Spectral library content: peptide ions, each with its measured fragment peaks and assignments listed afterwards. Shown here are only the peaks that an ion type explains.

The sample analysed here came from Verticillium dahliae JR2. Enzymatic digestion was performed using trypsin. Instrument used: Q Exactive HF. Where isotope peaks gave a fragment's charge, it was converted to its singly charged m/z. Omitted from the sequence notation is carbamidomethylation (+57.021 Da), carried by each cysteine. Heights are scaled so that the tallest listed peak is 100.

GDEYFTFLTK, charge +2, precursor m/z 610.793
86.097 = 51.0 "L/I immonium"
102.056 = 59.0 "E immonium"
120.081 = 61.6 "F immonium"
129.102 = 29.8 "y1-18"
130.086 = 15.1 "y1-17"
136.076 = 45.3 "Y immonium"
145.061 = 38.8 "a2"
147.113 = 35.7 "y1"
173.056 = 100.0 "b2"
187.144 = 5.0 "int. LT-28"
215.139 = 5.8 "int. LT"
221.129 = 13.7 "int. FT-28"
230.150 = 8.7 "y2-18"
231.114 = 6.1 "int. FT-18"
245.077 = 7.3 "int. DE"
248.160 = 52.2 "y2"
249.124 = 16.9 "int. FT"
265.119 = 15.1 "int. EY-28"
284.088 = 7.1 "b3-18"
293.114 = 6.2 "int. EY"
302.098 = 44.5 "b3"
361.244 = 31.4 "y3"
362.207 = 6.9 "int. TFL"
378.180 = 19.0 "int. FTF-18"
396.193 = 6.3 "int. FTF"
508.314 = 30.4 "y4"
756.432 = 88.5 "y6"
919.494 = 58.6 "y7"
1030.520 = 5.7 "y8-18"
1048.536 = 5.2 "y8"
Confidence: 0.99